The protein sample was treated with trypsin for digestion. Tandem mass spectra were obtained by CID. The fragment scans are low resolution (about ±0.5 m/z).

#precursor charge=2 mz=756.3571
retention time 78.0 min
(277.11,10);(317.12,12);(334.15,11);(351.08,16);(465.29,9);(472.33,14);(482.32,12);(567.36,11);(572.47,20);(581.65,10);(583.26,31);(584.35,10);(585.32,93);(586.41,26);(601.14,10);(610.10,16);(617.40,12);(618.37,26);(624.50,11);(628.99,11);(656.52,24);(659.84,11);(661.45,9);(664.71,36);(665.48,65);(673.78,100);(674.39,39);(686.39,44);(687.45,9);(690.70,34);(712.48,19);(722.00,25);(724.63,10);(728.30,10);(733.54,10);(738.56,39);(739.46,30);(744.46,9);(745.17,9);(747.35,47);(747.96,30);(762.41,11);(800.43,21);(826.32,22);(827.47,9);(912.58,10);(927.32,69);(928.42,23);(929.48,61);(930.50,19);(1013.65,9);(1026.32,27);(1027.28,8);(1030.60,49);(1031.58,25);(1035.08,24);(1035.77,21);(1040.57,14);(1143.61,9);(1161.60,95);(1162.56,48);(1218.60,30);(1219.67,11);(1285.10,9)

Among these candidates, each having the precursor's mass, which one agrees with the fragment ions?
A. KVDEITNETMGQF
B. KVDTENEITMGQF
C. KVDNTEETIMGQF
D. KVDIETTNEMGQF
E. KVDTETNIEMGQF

A. Match counts for b and y ions: 19 for A, 12 for B, 9 for C, 12 for D and 10 for E.

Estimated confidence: 99%
Fragment matches: y2-NH3 (277.11), y3-NH3 (334.15), y3 (351.08), b8++ or y4-NH3 (465.29), b4 (472.33), y4 (482.32), b5-H2O (567.36), y5 (583.26), y5 iso1 (584.35), b5 (585.32), b5 iso1 (586.41), b12++ (673.78), b6 (686.39), b6 iso1 (687.45), p-H2O++ (747.35), b7 (800.43), y7 (826.32), y7 iso1 (827.47), y8 (927.32), y8 iso1 (928.42), b8 (929.48), b8 iso1 (930.50), b9 (1030.60), b9 iso1 (1031.58), y9 (1040.57), b10-H2O (1143.61), b10 (1161.60), b10 iso1 (1162.56), b11 (1218.60), b11 iso1 (1219.67)